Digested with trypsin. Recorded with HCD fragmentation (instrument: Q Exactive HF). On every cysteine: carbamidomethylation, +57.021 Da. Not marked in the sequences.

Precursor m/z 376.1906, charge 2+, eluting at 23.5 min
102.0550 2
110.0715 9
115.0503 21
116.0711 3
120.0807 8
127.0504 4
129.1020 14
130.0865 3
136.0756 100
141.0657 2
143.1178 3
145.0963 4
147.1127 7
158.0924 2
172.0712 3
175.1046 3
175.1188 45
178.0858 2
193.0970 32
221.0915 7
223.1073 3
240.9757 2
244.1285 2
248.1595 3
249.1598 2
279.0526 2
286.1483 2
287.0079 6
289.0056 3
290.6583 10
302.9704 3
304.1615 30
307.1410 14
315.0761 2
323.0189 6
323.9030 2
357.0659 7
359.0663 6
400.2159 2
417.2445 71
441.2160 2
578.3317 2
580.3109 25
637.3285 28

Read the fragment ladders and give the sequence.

Precursor (2+) at m/z 376.1906: neutral mass 750.367 Da.

We read the y series from the C-terminus, starting from water plus a proton (19.018):
y1 175.1188: +156.1010 = R
y2 304.1615: +129.0427 = E
y3 417.2445: +113.0830 = L/I
y4 580.3109: +163.0664 = Y
y5 637.3285: +57.0176 = G
Gap from the last y ion to MH+: 114.05 = tentatively N, or G + G

For the b series, read from the N-terminus and start from a proton (1.007):
b? 115.0503: +114.0430 = tentatively N, or G + G
b? 172.0712: +57.0209 = G

Result: (114.0430 Da)GYLER, incomplete where a mass is shown. Mass does not tell L from I, so L stands for either.

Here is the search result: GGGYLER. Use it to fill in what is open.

114.0430 = GG (calculated 114.043)
Whole peptide: calculated 750.366 Da, measured 750.367.

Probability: 0.98
Peak identities: 102.0550 immonium E, 115.0503 b2, 136.0756 immonium Y, 158.0924 y1-NH3, 172.0712 b3, 175.1188 y1, 193.0970 GY-CO internal, 221.0915 GY internal, 286.1483 y2-H2O, 290.6583 y4^2, 304.1615 y2, 400.2159 y3-NH3, 417.2445 y3, 580.3109 y4, 637.3285 y5